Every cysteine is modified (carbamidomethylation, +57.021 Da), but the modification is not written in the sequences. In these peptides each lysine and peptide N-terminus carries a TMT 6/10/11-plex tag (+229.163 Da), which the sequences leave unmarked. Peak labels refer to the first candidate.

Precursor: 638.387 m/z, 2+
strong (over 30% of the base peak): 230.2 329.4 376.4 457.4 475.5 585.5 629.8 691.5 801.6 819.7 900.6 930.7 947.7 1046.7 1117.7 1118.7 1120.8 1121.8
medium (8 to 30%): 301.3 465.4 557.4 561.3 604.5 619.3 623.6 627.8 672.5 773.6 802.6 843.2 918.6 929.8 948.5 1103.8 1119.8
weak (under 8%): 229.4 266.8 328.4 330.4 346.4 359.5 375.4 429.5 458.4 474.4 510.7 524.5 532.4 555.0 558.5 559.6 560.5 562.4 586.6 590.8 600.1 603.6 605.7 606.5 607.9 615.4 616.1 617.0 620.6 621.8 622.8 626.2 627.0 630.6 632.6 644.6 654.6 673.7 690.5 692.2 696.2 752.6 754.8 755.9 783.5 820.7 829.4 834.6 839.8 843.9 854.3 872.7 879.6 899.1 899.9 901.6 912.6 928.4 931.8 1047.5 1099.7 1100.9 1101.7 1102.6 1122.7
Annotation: 376.4 (y1) | 475.5 (y2) | 604.5 (y3) | 691.5 (y4) | 819.7 (y5) | 947.7 (y6) | 474.4 (y6^2) | 329.4 (b1) | 457.4 (b2) | 585.5 (b3) | 672.5 (b4) | 801.6 (b5) | 900.6 (b6) | 465.4 (y6-H2O^2) | 654.6 (b4-H2O) | 783.5 (b5-H2O) | 301.3 (a1) | 429.5 (a2) | 557.4 (a3) | 773.6 (a5) | 629.8 (precursor-H2O^2) | 586.6 (b3 iso1) | 673.7 (b4 iso1) | 802.6 (b5 iso1) | 820.7 (y5 iso1) | 901.6 (b6 iso1) | 948.5 (y6 iso1)
Hits: {"VQQSEVK": 0.99}
Monoisotopic mass: 1274.7600 Da | Intensity explained: 53% | Cleavages seen: 6 of 6 | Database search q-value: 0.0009 | Protein: Perilipin-2 (Plin2, P43883) | Organism: Mus musculus | Precursor neutral mass: 1274.759 Da

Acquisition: The sample was prepared from Mus musculus. Sample conditions: strain: Diversity Outbred; material: heart; mixed in run: 10 mice of ages 6, 12 and 18 months, both sexes. The peptides come from proteins digested with trypsin. Recorded with CID fragmentation (instrument: Orbitrap Fusion). Fragment m/z values are accurate only to about 0.5.